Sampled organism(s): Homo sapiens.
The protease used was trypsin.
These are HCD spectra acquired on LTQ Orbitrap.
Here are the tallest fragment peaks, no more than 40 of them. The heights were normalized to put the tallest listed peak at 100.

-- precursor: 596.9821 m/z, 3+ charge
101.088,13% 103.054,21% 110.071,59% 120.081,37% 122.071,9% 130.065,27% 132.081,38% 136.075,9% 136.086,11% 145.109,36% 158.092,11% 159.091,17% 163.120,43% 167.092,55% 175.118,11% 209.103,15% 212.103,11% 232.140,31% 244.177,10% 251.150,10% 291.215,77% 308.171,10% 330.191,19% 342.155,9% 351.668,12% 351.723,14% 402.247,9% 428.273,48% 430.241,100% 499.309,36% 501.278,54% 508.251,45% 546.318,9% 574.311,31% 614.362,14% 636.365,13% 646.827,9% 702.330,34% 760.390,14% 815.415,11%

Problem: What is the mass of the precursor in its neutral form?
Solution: 1787.924 Da, obtained as 3 × (m/z − 1.00728).

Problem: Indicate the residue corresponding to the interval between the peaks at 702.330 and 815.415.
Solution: The two peaks differ by 113.085; this matches leucine or isoleucine (L/I), residue mass 113.084.

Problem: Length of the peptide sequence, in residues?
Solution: Residues: 13.

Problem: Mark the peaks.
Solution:
immonium H: 110.071
immonium F: 120.081
whole tag: 145.109
y1-NH3: 158.092
immonium W: 159.091
y1: 175.118
y2: 232.140
b2: 330.191
y5 2+: 351.668
y4: 508.251
a4: 546.318
b4: 574.311
y5: 702.330
b5: 760.390
y6: 815.415

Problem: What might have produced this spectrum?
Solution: [iTRAQ4plex]-GQPFWLTLH[Carbamidomethyl]FEGR, 90%

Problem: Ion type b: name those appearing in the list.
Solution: b2, b4 and b5.

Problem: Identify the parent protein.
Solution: Protein-glutamine gamma-glutamyltransferase 2 (TGM2, P21980), residues 36 to 48.

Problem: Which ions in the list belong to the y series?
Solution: y1, y2, y4, y5 and y6.

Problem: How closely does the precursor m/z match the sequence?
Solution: Theory gives m/z 596.9816; the error is then +0.9 ppm.